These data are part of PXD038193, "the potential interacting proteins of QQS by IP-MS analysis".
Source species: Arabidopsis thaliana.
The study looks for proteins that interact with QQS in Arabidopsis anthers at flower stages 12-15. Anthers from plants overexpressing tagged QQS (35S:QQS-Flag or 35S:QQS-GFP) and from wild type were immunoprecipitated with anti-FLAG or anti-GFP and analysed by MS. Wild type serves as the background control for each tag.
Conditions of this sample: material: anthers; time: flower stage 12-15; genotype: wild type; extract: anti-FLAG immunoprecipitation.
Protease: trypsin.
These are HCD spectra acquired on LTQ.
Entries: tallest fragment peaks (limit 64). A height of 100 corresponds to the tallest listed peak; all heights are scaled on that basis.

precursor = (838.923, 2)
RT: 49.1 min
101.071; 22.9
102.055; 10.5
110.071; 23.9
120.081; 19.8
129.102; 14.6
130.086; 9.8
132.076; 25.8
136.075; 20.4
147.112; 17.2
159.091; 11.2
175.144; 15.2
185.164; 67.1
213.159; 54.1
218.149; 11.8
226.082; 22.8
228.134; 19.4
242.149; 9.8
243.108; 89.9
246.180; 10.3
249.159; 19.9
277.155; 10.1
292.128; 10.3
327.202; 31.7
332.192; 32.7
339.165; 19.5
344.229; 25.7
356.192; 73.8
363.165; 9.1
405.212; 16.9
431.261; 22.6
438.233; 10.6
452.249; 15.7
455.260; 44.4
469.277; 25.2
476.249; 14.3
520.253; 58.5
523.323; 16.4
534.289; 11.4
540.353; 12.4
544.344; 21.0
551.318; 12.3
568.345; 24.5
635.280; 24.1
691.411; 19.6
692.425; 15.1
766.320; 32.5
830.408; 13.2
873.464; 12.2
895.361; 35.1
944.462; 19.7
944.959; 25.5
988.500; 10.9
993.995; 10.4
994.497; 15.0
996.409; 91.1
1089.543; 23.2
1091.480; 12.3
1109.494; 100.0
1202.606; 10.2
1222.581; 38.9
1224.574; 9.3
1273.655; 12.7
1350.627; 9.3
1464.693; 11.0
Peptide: VLNQLLTEMDGMNAK
Chance of being right: 99%
Not ruled out: none found
Mods: none
Formula: C70H121N19O24S2
Monoisotopic mass: 1675.8273 Da
Explained intensity: 64%
Bonds covered: 12 of 14
Observed mass: 1675.831 Da
Annotation: y(1) 147.112 | y(2) 218.149 | y(3) 332.192 | y(5) 520.253 | y(6) 635.280 | y(7) 766.320 | y(8) 895.361 | y(9) 996.409 | y(10) 1109.494 | y(11) 1222.581 | y(12) 1350.627 | b(2) 213.159 | b(3) 327.202 | b(4) 455.260 | b(5) 568.345 | y(1)-H2O 129.102 | y(1)-NH3 130.086 | y(10)-H2O 1091.480 | b(4)-NH3 438.233 | b(5)-NH3 551.318 | a(2) 185.164 | a(5) 540.353 | p-NH3 2+ 830.408 | internal LN 228.134 | internal QL 242.149 | internal NQ 243.108 | internal LNQ 356.192 | internal LNQL 469.277 | imm(Q) 101.071 | imm(E) 102.055
Probably mixed in: IYQALTDGIDNLVDK, charge 2, m/z 839.44; its peaks: b(2) 277.155 | b(3) 405.212 | b(4) 476.249 | y(8) 873.464 | y(10) 1089.543 | y(12) 1273.655